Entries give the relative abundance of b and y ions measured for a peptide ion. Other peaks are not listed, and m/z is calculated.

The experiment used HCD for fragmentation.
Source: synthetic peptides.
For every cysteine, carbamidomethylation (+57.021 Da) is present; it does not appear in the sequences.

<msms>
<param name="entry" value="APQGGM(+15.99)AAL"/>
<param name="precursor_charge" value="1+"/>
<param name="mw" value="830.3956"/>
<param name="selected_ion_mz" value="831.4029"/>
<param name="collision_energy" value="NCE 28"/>
<Mz>760.37 700.31 663.31 629.27 558.23 535.25 478.23 421.21 411.20 354.18 297.16 169.10</Mz>
<relInt>0.49 1.00 0.15 0.80 0.54 0.10 0.03 0.05 0.19 0.15 0.13 0.07</relInt>
<assignment>"y8" "b8" "y7" "b7" "b6" "y6" "y5" "y4" "b5" "b4" "b3" "b2"</assignment>
</msms>

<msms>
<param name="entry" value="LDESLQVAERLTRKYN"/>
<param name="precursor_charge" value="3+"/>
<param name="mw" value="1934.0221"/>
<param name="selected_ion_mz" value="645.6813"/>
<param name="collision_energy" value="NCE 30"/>
<Mz>911.48 853.96 789.44 745.93 689.38 681.37 625.35 575.82 540.30 475.78 445.19 358.16 229.12 133.06</Mz>
<relInt>0.97 1.00 0.66 0.33 0.43 0.09 0.20 0.16 0.03 0.03 0.07 0.11 0.63 0.06</relInt>
<assignment>"y15^2+" "y14^2+" "y13^2+" "y12^2+" "y11^2+" "y5" "y10^2+" "y9^2+" "y8^2+" "y7^2+" "b4" "b3" "b2" "y1"</assignment>
</msms>

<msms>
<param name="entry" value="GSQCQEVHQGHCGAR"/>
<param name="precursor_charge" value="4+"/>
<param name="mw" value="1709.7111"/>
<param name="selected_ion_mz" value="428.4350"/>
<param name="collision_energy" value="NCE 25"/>
<Mz>785.35 719.81 575.76 522.89 511.24 480.21 463.21 461.71 426.86 393.18 341.16 308.14 303.18 145.06</Mz>
<relInt>0.04 0.04 0.20 0.24 0.16 1.00 0.13 0.22 0.11 0.03 0.15 0.03 0.03 0.16</relInt>
<assignment>"y7" "y12^2+" "y10^2+" "y13^3+" "y9^2+" "y12^3+" "y4" "y8^2+" "y11^3+" "y7^2+" "y9^3+" "y8^3+" "y3" "b2"</assignment>
</msms>

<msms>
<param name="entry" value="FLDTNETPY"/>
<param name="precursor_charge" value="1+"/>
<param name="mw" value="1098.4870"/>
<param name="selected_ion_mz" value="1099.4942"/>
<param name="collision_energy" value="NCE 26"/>
<Mz>918.42 821.37 724.31 720.32 623.27 591.28 477.23 380.18 376.19 279.13 261.16</Mz>
<relInt>0.04 1.00 0.03 0.47 0.02 0.16 0.21 0.22 0.15 0.43 0.06</relInt>
<assignment>"b8" "b7" "y6" "b6" "y5" "b5" "b4" "y3" "b3" "y2" "b2"</assignment>
</msms>

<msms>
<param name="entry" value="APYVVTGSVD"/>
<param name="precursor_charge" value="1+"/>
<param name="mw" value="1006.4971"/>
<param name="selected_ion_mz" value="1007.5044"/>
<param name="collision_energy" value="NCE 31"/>
<Mz>775.40 631.34 530.30 431.23 332.16 169.10</Mz>
<relInt>0.18 0.17 0.57 1.00 0.83 0.25</relInt>
<assignment>"b8" "b6" "b5" "b4" "b3" "b2"</assignment>
</msms>

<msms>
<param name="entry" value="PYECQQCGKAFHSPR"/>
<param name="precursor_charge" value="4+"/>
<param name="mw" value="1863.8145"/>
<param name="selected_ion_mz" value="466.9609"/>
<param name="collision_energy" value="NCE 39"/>
<Mz>1059.52 899.48 842.46 714.37 678.26 643.33 550.20 530.26 496.26 450.25 390.17 359.20 357.69 272.17 261.12 248.63 175.12</Mz>
<relInt>0.17 0.20 0.09 0.91 0.11 0.91 0.24 0.44 0.90 0.25 0.62 0.99 0.09 0.71 0.76 0.19 1.00</relInt>
<assignment>"y9" "y8" "y7" "y6" "b5" "y5" "b4" "y9^2+" "y4" "y8^2+" "b3" "y3" "y6^2+" "y2" "b2" "y4^2+" "y1"</assignment>
</msms>

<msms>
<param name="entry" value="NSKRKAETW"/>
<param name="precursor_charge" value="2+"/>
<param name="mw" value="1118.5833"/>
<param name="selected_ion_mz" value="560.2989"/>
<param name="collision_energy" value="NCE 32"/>
<Mz>1005.55 918.52 915.50 814.45 790.42 685.41 634.32 614.37 503.28 486.28 459.76 458.25 407.73 343.21 306.14 205.10 202.08</Mz>
<relInt>0.04 0.18 0.16 0.64 0.17 0.20 0.08 0.15 0.34 0.08 0.14 1.00 0.25 0.05 0.62 0.64 0.05</relInt>
<assignment>"y8" "y7" "b8" "b7" "y6" "b6" "y5" "b5" "y8^2+" "b4" "y7^2+" "b8^2+" "b7^2+" "b6^2+" "y2" "y1" "b2"</assignment>
</msms>

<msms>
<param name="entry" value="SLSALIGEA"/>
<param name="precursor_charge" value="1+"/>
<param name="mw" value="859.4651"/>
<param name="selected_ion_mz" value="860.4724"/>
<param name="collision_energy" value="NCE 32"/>
<Mz>771.42 642.38 585.36 502.29 472.28 389.20 359.19 288.16 276.12 219.10 201.12</Mz>
<relInt>0.02 0.06 0.10 0.08 1.00 0.16 0.90 0.24 0.14 0.08 0.33</relInt>
<assignment>"b8" "b7" "b6" "y5" "b5" "y4" "b4" "b3" "y3" "y2" "b2"</assignment>
</msms>

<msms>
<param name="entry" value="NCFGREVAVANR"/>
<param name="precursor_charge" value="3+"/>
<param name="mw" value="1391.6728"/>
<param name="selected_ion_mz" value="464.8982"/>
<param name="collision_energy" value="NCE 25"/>
<Mz>934.42 863.38 764.31 758.42 639.82 629.37 559.81 530.30 486.27 467.71 459.27 457.76 432.20 422.15 382.66 360.20 289.16 275.08 265.66 230.14 175.12</Mz>
<relInt>0.03 0.02 0.04 0.01 0.21 0.02 1.00 0.29 0.31 0.02 0.22 0.02 0.03 0.02 0.04 0.22 0.03 0.13 0.02 0.05 0.02</relInt>
<assignment>"b8" "b7" "b6" "y7" "y11^2+" "y6" "y10^2+" "y5" "y9^2+" "b8^2+" "y4" "y8^2+" "b7^2+" "b3" "b6^2+" "y3" "y2" "b2" "y5^2+" "y4^2+" "y1"</assignment>
</msms>

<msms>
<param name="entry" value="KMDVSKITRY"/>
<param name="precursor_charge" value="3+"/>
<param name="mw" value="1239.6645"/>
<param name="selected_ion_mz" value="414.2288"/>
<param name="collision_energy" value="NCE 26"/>
<Mz>981.54 866.51 767.44 689.37 680.41 561.27 556.79 552.31 491.27 474.24 439.23 433.76 401.73 384.22 375.17 340.71 338.18 276.66 182.08</Mz>
<relInt>0.02 0.03 0.12 0.12 0.09 0.09 1.00 0.77 0.31 0.08 0.64 0.31 0.03 0.11 0.08 0.09 0.03 0.11 0.03</relInt>
<assignment>"y8" "y7" "y6" "b6" "y5" "b5" "y9^2+" "y4" "y8^2+" "b4" "y3" "y7^2+" "b7^2+" "y6^2+" "b3" "y5^2+" "y2" "y4^2+" "y1"</assignment>
</msms>

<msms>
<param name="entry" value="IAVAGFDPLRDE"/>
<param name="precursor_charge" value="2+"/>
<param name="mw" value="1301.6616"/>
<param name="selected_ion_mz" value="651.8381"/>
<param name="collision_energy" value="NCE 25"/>
<Mz>1189.58 1118.55 1019.48 948.44 891.42 744.35 674.35 629.33 559.78 559.32 510.24 412.26 355.23 284.20 185.13 148.06</Mz>
<relInt>0.07 0.23 0.85 1.00 0.24 0.35 0.08 0.59 0.28 0.12 0.08 0.07 0.27 0.59 0.54 0.18</relInt>
<assignment>"y11" "y10" "y9" "y8" "y7" "y6" "b7" "y5" "y10^2+" "b6" "y9^2+" "b5" "b4" "b3" "b2" "y1"</assignment>
</msms>